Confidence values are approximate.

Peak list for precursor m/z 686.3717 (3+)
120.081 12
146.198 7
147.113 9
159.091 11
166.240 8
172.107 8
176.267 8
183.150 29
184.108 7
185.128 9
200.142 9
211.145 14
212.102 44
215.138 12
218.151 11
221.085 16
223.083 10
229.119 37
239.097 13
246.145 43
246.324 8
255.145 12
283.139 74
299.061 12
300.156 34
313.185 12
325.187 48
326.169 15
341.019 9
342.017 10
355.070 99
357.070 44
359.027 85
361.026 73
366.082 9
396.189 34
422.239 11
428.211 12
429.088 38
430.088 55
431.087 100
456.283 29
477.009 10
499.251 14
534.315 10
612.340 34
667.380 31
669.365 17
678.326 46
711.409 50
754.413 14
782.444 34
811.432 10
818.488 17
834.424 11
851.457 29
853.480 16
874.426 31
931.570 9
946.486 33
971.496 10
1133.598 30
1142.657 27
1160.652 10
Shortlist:
  LADLGAAVAAAPGQPSPNPLNL - 99%
Molecular formula: C91H149N25O29 | Monoisotopic mass: 2056.0953 Da | Precursor mass error: -1.0 ppm | Cleavages seen: 12 of 21 | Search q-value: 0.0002 | Measured neutral mass: 2056.093 Da | Residues the ladder does not order: L1-A2, L4-A7, P12-Q14, P17-N18, P19-L20, N21-L22
Annotation:
m/z 185.128: b2+
m/z 229.119: y2-NH3+
m/z 246.145: y2+
m/z 283.139: int PGQ
m/z 300.156: b3+
m/z 313.185: int LGAA
m/z 325.187: int NPL
m/z 396.189: int PSPN
m/z 422.239: int PNPL
m/z 456.283: y4+
m/z 612.340: b7+
m/z 667.380: y6+
m/z 711.409: b8+
m/z 754.413: y7+
m/z 782.444: b9+
m/z 851.457: y8+
m/z 853.480: b10+
m/z 1133.598: y11+

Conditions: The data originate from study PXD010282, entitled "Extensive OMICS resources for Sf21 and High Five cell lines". Species in the dataset: Spodoptera frugiperda and Trichoplusia ni. Recorded for this sample: strain: High Five; material: cells; extract: tryptic peptides, high pH reversed-phase prefractionated; method: MaxQuant Andromeda peak list, HCD FTMS. Peptides were produced with trypsin as the protease. Note that fragments of known charge are reported as if singly charged.